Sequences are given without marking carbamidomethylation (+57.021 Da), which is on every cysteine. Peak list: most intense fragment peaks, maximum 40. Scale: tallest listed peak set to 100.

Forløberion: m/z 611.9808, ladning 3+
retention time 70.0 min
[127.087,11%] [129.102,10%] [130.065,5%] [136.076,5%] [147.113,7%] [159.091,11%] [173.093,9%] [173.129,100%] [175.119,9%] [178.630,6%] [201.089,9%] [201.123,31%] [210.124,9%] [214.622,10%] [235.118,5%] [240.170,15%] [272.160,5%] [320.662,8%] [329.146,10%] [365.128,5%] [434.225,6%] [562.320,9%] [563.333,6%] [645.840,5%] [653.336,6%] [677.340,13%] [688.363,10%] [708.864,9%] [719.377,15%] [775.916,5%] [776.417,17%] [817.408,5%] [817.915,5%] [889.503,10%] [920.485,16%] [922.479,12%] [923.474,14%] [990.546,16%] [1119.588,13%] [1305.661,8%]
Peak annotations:
y1+	147.113
y4+	434.225
y5+	562.320
y6+	677.340
y7+	776.417
y8+	889.503
y9+	990.546
y10+	1119.588
y11+	1305.661
y11++	653.336
y14++	817.408
b2+	201.123
b3+	272.160
y1-H2O+	129.102
a2+	173.129
internal AE-CO	173.093
internal AE	201.089
internal AEQ	329.146
imm(W)	159.091
y14++ iso1	817.915
Peptide call: SLAEQWETLVDKSAEK
Match probability: 99%
Chemical formula: C80H128N20O29; Precursor error: +2.7 ppm; Explained intensity: 63%; Precursor neutral mass: 1832.921 Da; Order not shown by the fragments: S1-L2, E4-Q5, S13-E15

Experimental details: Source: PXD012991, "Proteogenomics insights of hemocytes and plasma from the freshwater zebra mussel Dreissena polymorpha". This sample is of Dreissena polymorpha origin. Proteolysis: trypsin. Mass spectrometer: Q Exactive.